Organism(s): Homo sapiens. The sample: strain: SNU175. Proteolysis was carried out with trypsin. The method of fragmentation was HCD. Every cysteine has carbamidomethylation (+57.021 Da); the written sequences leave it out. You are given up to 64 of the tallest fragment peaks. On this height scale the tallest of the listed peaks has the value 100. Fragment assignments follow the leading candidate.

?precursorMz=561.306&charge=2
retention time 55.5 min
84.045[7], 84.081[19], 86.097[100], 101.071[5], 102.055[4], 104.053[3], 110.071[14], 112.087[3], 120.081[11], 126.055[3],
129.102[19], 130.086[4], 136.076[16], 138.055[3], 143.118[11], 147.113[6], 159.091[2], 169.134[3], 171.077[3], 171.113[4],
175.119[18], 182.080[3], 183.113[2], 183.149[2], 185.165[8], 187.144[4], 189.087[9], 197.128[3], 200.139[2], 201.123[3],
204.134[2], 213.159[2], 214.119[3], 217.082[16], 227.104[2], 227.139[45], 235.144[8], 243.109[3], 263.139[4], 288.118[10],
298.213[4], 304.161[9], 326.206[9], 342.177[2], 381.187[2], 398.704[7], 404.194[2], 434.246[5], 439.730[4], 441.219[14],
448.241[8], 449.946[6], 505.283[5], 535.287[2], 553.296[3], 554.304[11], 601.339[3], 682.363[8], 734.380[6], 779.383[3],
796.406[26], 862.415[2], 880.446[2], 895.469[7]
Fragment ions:
- y1, 175.119
- y2, 304.161
- y3, 441.219
- y4, 554.304
- y5, 682.363
- y6, 796.406
- y6^2+, 398.704
- y7, 895.469
- y7^2+, 448.241
- b2, 227.139
- b3, 326.206
- y6-17, 779.383
- y7-17^2+, 439.730
- a3, 298.213
- internal LV-28, 185.165
- internal LV, 213.159
- internal VN, 214.119
- internal NQ, 243.109
- internal VNQ, 342.177
- immonium E-18, 84.045
- immonium L/I, 86.097
- immonium Q, 101.071
- immonium E, 102.055
- immonium H, 110.071
- immonium R-17, 112.087
Best match: (+42.01)-ALVNQLHER [0.99]
Mods: acetylation on the N-terminus | Formula: C48H80N16O15 | Calculated mass: 1120.5989 Da | Protein match: Methylcrotonoyl-CoA carboxylase beta chain, mitochondrial (MCCC2, Q9HCC0) | Protein positions: 51-59 | Protein's organism: Homo sapiens | Observed mass: 1120.597 Da | Stretches of unproven order: A1-L2